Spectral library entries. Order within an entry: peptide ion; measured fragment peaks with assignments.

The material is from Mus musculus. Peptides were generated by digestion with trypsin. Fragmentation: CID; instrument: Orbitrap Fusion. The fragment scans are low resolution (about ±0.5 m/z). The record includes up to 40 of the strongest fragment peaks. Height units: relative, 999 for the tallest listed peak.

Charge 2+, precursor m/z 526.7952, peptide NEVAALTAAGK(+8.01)
226.16=60 [b2-H2O]
244.17=240 [b2]
309.34=428
310.29=655
343.30=380 [b3]
354.24=121 [y4]
398.52=94
414.22=87 [b4]
430.62=144
431.27=63
455.36=142 [y5]
468.27=84 [b5-NH3]
485.41=76 [b5]
493.31=125
502.35=68
504.52=119
506.18=103
508.26=177
509.21=416
510.03=108
511.70=68
515.04=86
517.61=540 [precursor-H2O^2]
518.42=289
521.10=120
568.42=171 [y6]
591.80=76
598.30=149 [b6]
606.62=69
639.39=230 [y7]
669.29=102
697.88=420
699.38=90 [b7]
705.32=100
710.50=999 [y8]
711.46=261 [y8 M+1]
809.57=959 [y9]
810.69=219 [y9 M+1]
841.59=148 [b9]
948.70=73
Probability: 99%

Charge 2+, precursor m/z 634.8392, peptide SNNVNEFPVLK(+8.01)
464.35=452 [y4]
492.37=173
514.61=152
540.37=342
571.28=218
582.39=143
584.39=182
602.08=154
602.75=279
603.71=414
607.53=252
611.45=441 [y5]
612.62=169 [y5 M+1]
614.33=196
615.77=212
616.83=966
617.93=507
623.20=180
625.45=874 [precursor-H2O^2]
626.44=999
737.51=216
771.77=162
805.47=162 [b7]
813.36=263
851.53=309
852.59=355
854.56=968 [y7]
855.58=201 [y7 M+1]
911.57=167
947.50=139
953.93=269
960.50=184
980.56=317
981.68=262
984.52=149 [b9-NH3]
1040.67=346
1067.76=197 [y9]
1093.11=265
1114.73=235 [b10]
1152.11=141
Probability: 99%

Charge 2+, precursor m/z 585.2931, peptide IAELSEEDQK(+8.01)
440.94=56
493.83=71
509.61=55
519.84=69
520.88=52
532.77=171
543.82=96
549.61=163
550.51=204
553.48=87
554.29=62
559.04=247
560.25=74
561.52=66
562.82=98
564.50=119
566.76=94
567.54=217
574.64=137
575.58=999
576.51=439
577.39=70
578.77=97
622.54=52
656.43=50 [y5]
691.64=94
710.71=85
743.39=223 [y6]
744.21=78 [y6 M+1]
746.47=97
748.36=52
770.28=52
773.60=63
782.15=68
840.90=51
856.45=58 [y7]
887.42=90 [b8]
985.58=181 [y8]
994.08=57
1015.45=57 [b9]
Probability: 99%

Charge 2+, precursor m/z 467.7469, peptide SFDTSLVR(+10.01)
207.14=163 [a2]
235.20=166 [b2]
251.26=119
256.06=75
309.20=78
349.95=120 [b3]
350.91=156 [y6^2]
390.10=86
397.49=89 [y3]
407.35=147
415.52=79
421.13=82
422.70=216
424.04=154
431.33=68
432.27=189
441.92=88
444.92=82
446.30=78
449.23=296
450.19=999
451.08=317
452.30=92
455.49=110
458.16=129
458.87=601 [precursor-H2O^2]
460.89=104
461.68=240
462.57=86
515.20=77
540.92=71
544.19=111
557.64=95
584.24=99
585.35=90
586.10=68
700.48=861 [y6]
701.48=98 [y6 M+1]
704.62=75
732.20=98
Probability: 98%